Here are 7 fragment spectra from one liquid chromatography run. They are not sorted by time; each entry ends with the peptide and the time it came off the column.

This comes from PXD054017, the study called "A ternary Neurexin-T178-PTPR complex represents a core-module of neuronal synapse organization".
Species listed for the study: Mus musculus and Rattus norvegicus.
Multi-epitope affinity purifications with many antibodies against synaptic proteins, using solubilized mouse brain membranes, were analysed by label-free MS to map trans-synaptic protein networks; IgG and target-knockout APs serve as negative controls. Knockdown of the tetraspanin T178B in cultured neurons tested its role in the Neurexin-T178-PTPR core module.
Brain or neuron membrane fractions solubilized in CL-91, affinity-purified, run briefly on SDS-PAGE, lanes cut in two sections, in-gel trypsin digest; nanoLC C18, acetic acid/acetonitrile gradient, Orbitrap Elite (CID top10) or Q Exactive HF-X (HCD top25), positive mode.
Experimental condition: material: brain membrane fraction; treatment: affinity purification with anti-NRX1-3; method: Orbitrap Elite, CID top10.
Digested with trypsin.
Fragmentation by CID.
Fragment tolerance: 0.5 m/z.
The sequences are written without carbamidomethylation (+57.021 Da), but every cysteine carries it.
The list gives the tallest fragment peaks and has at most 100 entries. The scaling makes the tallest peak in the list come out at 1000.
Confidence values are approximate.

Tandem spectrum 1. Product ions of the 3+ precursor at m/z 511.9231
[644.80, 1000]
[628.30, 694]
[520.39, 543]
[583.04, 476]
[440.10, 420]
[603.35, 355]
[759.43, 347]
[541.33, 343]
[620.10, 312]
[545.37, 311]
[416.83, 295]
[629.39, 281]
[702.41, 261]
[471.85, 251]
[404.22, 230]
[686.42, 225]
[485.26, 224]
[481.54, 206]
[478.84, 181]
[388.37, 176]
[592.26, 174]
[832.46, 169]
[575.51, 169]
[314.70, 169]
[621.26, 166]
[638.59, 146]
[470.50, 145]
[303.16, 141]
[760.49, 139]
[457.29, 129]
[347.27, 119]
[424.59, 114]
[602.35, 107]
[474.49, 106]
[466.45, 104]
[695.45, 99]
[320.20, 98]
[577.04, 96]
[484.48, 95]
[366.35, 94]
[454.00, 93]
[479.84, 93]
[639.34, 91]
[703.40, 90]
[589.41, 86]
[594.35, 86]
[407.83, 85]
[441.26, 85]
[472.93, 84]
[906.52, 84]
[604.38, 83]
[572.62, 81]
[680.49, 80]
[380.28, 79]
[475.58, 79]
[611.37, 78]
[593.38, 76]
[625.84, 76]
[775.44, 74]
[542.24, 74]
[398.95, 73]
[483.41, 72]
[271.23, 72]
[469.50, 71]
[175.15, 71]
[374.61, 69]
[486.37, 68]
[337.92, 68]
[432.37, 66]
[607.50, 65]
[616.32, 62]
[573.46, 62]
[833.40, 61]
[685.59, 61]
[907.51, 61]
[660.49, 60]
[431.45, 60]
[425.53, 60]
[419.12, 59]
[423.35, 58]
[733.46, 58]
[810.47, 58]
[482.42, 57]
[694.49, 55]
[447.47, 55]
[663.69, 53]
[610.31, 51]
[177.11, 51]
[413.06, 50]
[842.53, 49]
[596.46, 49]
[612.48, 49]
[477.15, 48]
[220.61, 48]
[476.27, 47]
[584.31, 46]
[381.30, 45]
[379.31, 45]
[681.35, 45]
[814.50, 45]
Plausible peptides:
* M[+15.9949]DRLAVGFSTHQR (99%)
Annotated peaks: 175.15 is y1, 303.16 is y2, 440.10 is y3, 541.33 is y4, 628.30 is y5, 314.70 is y5++, 775.44 is y6, 388.37 is y6++, 832.46 is y7, 416.83 is y7++, 466.45 is y8++, 419.12 is b3, 603.35 is b5, 702.41 is b6, 759.43 is b7, 906.52 is b8, 616.32 is b11++, 680.49 is b12++, 610.31 is y5-H2O, 611.37 is y5-NH3, 454.00 is b8++ or b12+++, 441.26 is y3 isotope, 542.24 is y4 isotope, 604.38 is b5 isotope, 629.39 is y5 isotope, 703.40 is b6 isotope, 760.49 is b7 isotope, 833.40 is y7 isotope, 907.51 is b8 isotope
RT (min): 34.2

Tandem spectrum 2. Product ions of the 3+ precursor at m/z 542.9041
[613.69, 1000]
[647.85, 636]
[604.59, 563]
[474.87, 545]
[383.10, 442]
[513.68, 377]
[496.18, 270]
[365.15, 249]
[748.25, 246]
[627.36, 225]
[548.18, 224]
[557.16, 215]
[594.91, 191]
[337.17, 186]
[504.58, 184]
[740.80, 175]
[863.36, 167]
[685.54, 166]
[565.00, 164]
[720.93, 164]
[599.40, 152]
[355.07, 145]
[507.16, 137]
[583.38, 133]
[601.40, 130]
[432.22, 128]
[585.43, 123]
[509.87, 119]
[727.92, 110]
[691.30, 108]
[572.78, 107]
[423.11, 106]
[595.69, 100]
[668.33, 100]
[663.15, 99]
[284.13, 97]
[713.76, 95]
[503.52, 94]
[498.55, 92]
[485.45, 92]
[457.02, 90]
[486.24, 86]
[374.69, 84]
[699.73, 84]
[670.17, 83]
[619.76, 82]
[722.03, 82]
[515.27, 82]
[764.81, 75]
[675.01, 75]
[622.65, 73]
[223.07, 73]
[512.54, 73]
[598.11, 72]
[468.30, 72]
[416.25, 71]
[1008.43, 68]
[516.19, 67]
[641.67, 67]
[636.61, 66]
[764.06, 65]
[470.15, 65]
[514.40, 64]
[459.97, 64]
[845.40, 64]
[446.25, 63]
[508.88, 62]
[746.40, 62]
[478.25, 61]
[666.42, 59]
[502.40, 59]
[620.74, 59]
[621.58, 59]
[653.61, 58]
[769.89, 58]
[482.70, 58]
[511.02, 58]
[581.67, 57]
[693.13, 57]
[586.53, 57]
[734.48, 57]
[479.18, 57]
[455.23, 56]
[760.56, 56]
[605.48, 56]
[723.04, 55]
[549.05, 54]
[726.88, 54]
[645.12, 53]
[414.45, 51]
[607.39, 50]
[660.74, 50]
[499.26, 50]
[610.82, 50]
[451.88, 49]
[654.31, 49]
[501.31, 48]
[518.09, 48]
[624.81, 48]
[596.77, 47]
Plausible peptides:
* EATVLSYDGSM[+15.9949]YM[+15.9949]K (99%)
Annotated peaks: 691.30 is y5, 748.25 is y6, 863.36 is y7, 432.22 is y7++, 513.68 is y8++, 557.16 is y9++, 613.69 is y10++, 713.76 is y12++, 514.40 is b5, 601.40 is b6, 383.10 is b7++, 284.13 is b3-H2O, 583.38 is b6-H2O, 503.52 is b10-H2O++
RT (min): 43.3

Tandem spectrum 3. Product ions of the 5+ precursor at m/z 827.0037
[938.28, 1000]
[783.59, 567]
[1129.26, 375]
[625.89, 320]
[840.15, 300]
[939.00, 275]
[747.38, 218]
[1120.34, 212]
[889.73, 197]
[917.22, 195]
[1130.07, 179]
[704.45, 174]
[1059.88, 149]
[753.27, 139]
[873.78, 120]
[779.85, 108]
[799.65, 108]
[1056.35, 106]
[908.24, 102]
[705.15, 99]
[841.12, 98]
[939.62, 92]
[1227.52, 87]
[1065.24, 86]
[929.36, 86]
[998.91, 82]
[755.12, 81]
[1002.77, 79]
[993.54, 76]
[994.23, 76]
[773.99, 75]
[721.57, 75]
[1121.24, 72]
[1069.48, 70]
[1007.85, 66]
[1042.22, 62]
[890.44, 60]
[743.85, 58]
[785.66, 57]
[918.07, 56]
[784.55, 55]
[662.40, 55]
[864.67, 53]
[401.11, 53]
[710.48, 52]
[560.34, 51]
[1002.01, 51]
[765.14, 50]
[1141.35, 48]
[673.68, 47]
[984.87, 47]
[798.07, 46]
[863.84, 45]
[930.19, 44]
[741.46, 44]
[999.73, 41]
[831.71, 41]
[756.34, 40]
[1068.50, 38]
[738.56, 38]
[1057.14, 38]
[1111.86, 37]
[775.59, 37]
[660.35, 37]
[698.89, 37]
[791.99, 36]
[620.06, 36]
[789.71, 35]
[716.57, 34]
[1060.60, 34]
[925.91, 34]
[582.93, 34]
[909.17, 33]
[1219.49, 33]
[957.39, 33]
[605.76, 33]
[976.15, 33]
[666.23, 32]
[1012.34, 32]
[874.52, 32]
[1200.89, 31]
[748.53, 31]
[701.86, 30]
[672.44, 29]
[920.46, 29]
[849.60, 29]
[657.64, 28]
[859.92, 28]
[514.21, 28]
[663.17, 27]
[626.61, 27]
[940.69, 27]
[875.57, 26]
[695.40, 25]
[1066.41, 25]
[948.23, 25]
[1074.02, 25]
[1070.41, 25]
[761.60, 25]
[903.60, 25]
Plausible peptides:
* ECEIPHHVKPLPYYSYDQPVIGYCQAHQPLHINK (99%)
Annotated peaks: 721.57 is y6, 849.60 is y7, 783.59 is y13++, 840.15 is y14++, 889.73 is y15++, 938.28 is y16++, 1059.88 is y18++, 1227.52 is b10, 1065.24 is b17++, 1129.26 is b18++, 753.27 is b18+++, 755.12 is y12++ or y19-H2O+++
RT (min): 53.6

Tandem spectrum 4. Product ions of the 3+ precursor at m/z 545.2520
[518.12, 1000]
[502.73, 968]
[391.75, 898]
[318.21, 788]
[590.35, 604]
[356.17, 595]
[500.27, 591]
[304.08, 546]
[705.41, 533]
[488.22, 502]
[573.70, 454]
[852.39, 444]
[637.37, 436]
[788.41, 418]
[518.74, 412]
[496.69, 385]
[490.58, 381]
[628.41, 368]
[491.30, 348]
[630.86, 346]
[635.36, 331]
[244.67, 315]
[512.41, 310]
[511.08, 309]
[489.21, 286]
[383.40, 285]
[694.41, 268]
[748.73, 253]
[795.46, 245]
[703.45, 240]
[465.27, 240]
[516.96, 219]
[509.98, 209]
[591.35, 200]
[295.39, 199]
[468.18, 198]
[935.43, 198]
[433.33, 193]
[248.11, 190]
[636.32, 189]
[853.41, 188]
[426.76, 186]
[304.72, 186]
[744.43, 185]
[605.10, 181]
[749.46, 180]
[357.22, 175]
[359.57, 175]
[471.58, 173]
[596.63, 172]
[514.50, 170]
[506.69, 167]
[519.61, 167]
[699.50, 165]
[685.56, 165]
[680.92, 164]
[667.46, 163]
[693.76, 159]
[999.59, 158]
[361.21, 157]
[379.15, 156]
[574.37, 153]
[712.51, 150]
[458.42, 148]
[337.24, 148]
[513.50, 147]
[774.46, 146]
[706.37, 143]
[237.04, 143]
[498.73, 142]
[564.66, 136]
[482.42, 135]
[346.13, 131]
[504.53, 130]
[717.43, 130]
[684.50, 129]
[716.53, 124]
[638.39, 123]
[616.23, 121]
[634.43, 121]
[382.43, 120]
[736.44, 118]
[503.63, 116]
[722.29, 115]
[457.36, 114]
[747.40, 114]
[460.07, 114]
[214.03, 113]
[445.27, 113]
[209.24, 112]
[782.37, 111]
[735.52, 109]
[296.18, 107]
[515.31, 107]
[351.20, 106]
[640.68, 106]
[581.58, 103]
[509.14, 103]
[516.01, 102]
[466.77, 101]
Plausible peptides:
* HVHNFM[+15.9949]M[+15.9949]DTQLTK (99%)
Annotated peaks: 248.11 is y2, 361.21 is y3, 590.35 is y5, 705.41 is y6, 852.39 is y7, 426.76 is y7++, 500.27 is y8++, 630.86 is y10++, 699.50 is y11++, 237.04 is b2, 488.22 is b4, 244.67 is b4++, 635.36 is b5, 318.21 is b5++, 782.37 is b6, 391.75 is b6++, 465.27 is b7++, 637.37 is b10++, 693.76 is b11++, 744.43 is b12++, 496.69 is b12+++, 356.17 is b3-H2O, 628.41 is b10-H2O++, 573.70 is y9++ or b9++, 357.22 is b3-H2O isotope, 591.35 is y5 isotope, 706.37 is y6 isotope, 853.41 is y7 isotope
RT (min): 28.3

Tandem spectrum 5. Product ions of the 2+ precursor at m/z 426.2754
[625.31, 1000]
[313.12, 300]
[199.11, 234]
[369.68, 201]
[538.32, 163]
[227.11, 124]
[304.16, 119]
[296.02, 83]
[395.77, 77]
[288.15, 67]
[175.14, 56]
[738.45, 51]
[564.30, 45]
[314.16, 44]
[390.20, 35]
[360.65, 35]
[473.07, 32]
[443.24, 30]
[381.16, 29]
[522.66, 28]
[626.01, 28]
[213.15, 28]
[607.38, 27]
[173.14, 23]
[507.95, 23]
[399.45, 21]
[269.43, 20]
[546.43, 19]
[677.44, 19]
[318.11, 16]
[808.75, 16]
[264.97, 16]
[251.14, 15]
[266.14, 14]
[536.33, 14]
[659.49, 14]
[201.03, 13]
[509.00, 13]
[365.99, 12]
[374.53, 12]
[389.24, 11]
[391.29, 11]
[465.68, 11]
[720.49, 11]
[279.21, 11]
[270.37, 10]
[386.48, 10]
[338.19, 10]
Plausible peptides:
* LLSLHLR (98%)
Annotated peaks: 175.14 is y1, 288.15 is y2, 538.32 is y4, 625.31 is y5, 313.12 is y5++, 738.45 is y6, 369.68 is y6++, 227.11 is b2, 314.16 is b3, 564.30 is b5, 607.38 is y5-H2O, 304.16 is y5-H2O++, 360.65 is y6-H2O++, 296.02 is b3-H2O, 199.11 is a2
RT (min): 45.8

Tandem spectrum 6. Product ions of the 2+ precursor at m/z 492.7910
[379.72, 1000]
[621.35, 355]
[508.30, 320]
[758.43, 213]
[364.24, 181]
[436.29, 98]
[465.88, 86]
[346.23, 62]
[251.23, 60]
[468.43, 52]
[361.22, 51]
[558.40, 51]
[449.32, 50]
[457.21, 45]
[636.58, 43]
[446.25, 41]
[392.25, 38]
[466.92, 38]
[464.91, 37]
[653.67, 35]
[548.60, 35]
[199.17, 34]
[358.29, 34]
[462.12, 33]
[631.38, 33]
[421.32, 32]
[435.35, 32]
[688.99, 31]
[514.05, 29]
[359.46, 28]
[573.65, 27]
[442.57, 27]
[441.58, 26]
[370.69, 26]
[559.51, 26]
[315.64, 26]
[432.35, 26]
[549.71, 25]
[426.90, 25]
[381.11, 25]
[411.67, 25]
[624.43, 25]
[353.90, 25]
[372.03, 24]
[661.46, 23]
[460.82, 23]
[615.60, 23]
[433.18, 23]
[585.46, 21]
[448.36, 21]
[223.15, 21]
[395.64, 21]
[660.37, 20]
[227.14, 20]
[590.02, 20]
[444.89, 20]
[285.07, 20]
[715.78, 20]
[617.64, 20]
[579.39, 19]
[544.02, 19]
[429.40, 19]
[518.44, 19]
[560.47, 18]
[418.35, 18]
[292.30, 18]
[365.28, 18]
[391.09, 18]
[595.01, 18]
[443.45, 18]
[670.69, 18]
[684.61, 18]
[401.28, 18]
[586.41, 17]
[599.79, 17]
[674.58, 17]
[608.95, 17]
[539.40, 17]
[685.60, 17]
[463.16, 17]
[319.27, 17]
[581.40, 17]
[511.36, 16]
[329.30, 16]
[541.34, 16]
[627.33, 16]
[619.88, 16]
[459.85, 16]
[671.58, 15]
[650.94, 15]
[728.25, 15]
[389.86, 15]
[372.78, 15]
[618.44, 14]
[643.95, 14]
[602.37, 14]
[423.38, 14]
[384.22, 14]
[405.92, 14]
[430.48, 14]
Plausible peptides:
* HLLLFWR (95%)
Annotated peaks: 361.22 is y2, 508.30 is y3, 621.35 is y4, 251.23 is b2, 364.24 is b3, 624.43 is b5, 346.23 is b3-H2O, 223.15 is a2, 365.28 is b3 isotope
RT (min): 65.6

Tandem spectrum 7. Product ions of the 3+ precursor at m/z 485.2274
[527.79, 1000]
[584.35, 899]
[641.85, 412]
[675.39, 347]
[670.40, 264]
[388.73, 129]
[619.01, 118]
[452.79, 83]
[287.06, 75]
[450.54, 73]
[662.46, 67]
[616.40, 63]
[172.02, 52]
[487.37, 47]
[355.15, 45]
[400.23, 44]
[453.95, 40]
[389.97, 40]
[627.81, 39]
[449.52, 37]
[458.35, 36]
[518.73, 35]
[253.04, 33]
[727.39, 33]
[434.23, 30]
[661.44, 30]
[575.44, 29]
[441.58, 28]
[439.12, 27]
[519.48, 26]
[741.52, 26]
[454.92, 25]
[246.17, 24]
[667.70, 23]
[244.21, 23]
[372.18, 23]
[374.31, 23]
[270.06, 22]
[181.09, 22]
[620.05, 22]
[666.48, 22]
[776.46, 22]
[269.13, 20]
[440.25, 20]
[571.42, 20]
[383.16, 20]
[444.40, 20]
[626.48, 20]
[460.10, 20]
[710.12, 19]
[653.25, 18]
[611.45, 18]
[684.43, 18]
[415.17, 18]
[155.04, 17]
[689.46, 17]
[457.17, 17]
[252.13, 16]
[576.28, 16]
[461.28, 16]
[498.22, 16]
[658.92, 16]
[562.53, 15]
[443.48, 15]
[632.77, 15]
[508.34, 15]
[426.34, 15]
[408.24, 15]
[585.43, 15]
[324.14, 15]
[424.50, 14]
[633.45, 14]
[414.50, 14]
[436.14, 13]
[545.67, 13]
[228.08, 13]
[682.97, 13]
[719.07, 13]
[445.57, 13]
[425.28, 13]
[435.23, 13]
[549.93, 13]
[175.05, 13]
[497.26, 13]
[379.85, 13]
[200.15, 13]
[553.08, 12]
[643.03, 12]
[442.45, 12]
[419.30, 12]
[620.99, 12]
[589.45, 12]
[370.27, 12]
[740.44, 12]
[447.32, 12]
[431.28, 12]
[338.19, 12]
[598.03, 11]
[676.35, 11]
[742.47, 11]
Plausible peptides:
* NGDIDYCELKAR (99%)
Annotated peaks: 246.17 is y2, 374.31 is y3, 487.37 is y4, 616.40 is y5, 776.46 is y6, 388.73 is y6++, 527.79 is y8++, 584.35 is y9++, 641.85 is y10++, 670.40 is y11++, 172.02 is b2, 287.06 is b3, 400.23 is b4, 269.13 is b3-H2O, 270.06 is b3-NH3, 383.16 is b4-NH3
RT (min): 37.0